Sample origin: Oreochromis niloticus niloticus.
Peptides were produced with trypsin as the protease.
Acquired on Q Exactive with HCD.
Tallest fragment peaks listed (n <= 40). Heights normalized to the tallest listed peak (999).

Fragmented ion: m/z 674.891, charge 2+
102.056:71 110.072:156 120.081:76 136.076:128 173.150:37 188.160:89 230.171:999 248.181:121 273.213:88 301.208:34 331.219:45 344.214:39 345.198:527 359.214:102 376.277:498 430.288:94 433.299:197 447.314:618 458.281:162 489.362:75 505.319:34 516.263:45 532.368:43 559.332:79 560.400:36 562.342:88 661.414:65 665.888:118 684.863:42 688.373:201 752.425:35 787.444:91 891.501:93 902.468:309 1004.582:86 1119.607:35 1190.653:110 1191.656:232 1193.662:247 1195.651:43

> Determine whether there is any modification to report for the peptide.
Yes; a TMT 6/10/11-plex tag on the N-terminus and a TMT 6/10/11-plex tag on K8.

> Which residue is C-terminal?
Lysine (K)

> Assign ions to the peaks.
376.28,y1 +K(+229.16)
447.31,y2 +A
562.34,y3 +D
661.41,y4 +V
891.50,y6 +TE
1004.58,y7 +L
345.20,b1 +(+229.16)-D
458.28,b2 +L
559.33,b3 +T
688.37,b4 +E
787.44,b5 +V
902.47,b6 +D
430.29,a2
665.89,p-H2O^2
102.06,imm. E
230.17,tag ion

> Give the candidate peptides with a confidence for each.
(+229.16)-DLTEVDAK(+229.16), almost certain

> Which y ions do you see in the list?
y1, y2, y3, y4, y6 and y7.

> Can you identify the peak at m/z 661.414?
The peak at m/z 661.414 is the ion y4, which here means the last 4 residues (VDAK), charge 1+.

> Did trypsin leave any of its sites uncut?
There are none.